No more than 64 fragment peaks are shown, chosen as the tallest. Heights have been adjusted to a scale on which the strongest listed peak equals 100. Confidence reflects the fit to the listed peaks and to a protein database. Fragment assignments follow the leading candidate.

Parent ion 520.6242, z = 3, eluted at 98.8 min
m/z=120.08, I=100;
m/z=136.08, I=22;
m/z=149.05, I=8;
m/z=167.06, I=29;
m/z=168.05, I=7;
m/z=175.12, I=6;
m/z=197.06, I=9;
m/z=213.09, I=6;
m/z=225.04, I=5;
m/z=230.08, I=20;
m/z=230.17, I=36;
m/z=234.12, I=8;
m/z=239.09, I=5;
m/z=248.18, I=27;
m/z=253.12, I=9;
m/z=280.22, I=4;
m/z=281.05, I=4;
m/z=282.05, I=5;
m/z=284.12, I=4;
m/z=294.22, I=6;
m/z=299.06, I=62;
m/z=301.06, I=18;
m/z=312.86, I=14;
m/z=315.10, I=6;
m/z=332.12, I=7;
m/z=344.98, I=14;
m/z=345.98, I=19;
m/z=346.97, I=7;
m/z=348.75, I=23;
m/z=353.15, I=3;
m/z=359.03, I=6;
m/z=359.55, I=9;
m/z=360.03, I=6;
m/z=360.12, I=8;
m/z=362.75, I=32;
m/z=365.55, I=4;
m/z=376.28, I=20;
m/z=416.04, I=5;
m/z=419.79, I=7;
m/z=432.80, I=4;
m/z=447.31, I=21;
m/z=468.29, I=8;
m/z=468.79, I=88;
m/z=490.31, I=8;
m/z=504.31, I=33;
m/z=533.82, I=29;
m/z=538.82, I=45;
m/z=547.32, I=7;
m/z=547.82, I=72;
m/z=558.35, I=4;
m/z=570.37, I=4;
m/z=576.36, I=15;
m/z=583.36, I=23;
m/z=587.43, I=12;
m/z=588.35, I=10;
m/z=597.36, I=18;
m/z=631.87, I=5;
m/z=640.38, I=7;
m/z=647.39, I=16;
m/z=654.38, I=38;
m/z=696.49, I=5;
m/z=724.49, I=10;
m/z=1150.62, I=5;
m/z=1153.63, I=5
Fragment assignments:
* 253.12 = y2
* 587.43 = b1
* 294.22 = b1^2
* 724.49 = b2
* 362.75 = b2^2
* 468.79 = b4^2
* 504.31 = b5^2
* 547.82 = b6^2
* 597.36 = b7^2
* 654.38 = b8^2
* 538.82 = b6-18^2
* 588.35 = b7-18^2
* 696.49 = a2
* 213.09 = int(PD)
* 284.12 = int(PDA)
* 120.08 = F immonium
* 230.17 = intact tag
Best hit: [+229.1629]-K[+229.1629]HPDASVNFS
ID confidence: high, 99%
Theoretical neutral mass: 1558.8509 Da
Share of listed intensity explained: 48%
Backbone bonds with an ion: 7 of 9
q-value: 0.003
Protein's organism: Homo sapiens
Measured neutral mass: 1558.851 Da
Order taken from the database: P3-D4, F9-S10

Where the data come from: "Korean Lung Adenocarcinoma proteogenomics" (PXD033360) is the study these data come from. The sample derives from Homo sapiens. Protease used: trypsin. The peptide ions were fragmented by HCD; the mass spectrometer was Q Exactive.